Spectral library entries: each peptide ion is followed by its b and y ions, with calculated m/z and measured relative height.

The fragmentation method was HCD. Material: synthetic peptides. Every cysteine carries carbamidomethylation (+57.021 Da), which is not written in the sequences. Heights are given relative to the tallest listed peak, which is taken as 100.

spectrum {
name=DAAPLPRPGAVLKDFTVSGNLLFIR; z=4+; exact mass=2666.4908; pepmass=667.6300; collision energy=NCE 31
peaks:
175.119;10% [y1]
187.071;100% [b2]
258.108;21% [b3]
288.203;6% [y2]
355.161;3% [b4]
435.271;35% [y3]
468.245;1% [b5]
548.355;42% [y4]
661.440;9% [y5]
734.092;9% [y20+++]
755.425;3% [y13++]
771.786;2% [y21+++]
775.482;7% [y6]
804.137;39% [y22+++]
818.452;4% [b8]
825.454;2% [b16++]
827.816;6% [y23+++]
832.504;16% [y7]
861.501;2% [y15++]
875.473;9% [b9]
919.536;36% [y8]
974.057;1% [y18++]
1004.037;4% [b20++]
1018.604;14% [y9]
1045.579;1% [b11]
1100.634;3% [y20++]
1119.652;11% [y10]
1158.663;2% [b12]
1266.720;4% [y11]
1381.747;6% [y12]
}

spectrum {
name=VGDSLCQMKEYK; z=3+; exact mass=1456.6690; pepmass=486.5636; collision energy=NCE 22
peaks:
147.113;2% [y1]
157.097;7% [b2]
272.124;2% [b3]
310.176;6% [y2]
493.725;3% [y7++]
550.267;3% [y8++]
574.757;1% [b10++]
593.783;11% [y9++]
651.297;32% [y10++]
679.808;100% [y11++]
986.443;1% [y7]
}

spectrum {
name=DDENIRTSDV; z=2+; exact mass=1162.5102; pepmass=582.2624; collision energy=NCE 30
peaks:
118.086;32% [y1]
231.061;83% [b2]
233.113;49% [y2]
320.145;5% [y3]
360.104;28% [b3]
421.193;6% [y4]
422.693;1% [b7++]
467.235;1% [y8++]
474.147;27% [b4]
523.723;2% [b9++]
577.294;100% [y5]
587.231;7% [b5]
690.378;40% [y6]
743.332;18% [b6]
804.421;61% [y7]
844.380;5% [b7]
931.412;18% [b8]
933.464;31% [y8]
1046.438;29% [b9]
1048.491;1% [y9]
}

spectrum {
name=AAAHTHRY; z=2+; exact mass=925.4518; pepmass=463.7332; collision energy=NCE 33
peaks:
143.081;29% [b2]
214.119;4% [b3]
338.182;11% [y2]
351.178;8% [b4]
357.178;53% [y5++]
373.196;13% [b7++]
392.696;31% [y6++]
428.215;17% [y7++]
452.225;6% [b5]
475.241;33% [y3]
576.289;100% [y4]
713.348;33% [y5]
784.385;25% [y6]
855.422;7% [y7]
}

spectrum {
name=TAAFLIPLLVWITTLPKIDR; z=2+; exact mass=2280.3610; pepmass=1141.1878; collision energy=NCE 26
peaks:
504.282;100% [b5]
617.366;100% [b6]
628.378;40% [y5]
833.009;100% [y14++]
943.557;20% [y8]
1242.720;40% [y10]
1341.789;20% [y11]
1665.010;100% [y14]
}

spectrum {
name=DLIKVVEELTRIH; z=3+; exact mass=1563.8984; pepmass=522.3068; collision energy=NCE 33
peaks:
156.077;100% [y1]
229.118;38% [b2]
269.161;12% [y2]
320.200;17% [y5++]
342.202;6% [b3]
384.722;5% [y6++]
425.262;12% [y3]
449.243;7% [y7++]
498.777;9% [y8++]
526.310;60% [y4]
548.311;17% [y9++]
569.366;23% [b5]
612.359;48% [y10++]
639.394;30% [y5]
648.880;16% [b11++]
668.434;10% [b6]
668.901;29% [y11++]
768.436;26% [y6]
797.477;10% [b7]
897.479;15% [y7]
926.519;9% [b8]
996.547;5% [y8]
1095.616;6% [y9]
}

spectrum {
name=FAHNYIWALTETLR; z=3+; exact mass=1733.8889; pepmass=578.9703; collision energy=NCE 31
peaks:
175.119;11% [y1]
288.203;5% [y2]
310.174;4% [y5++]
356.172;5% [b3]
366.716;1% [y6++]
373.685;2% [b6++]
389.251;19% [y3]
466.724;7% [b7++]
470.215;9% [b4]
495.274;1% [y8++]
502.243;8% [b8++]
518.293;37% [y4]
609.309;1% [b10++]
619.341;100% [y5]
633.278;31% [b5]
732.425;64% [y6]
746.362;38% [b6]
803.462;46% [y7]
932.441;12% [b7]
989.541;22% [y8]
1003.478;25% [b8]
1116.562;3% [b9]
}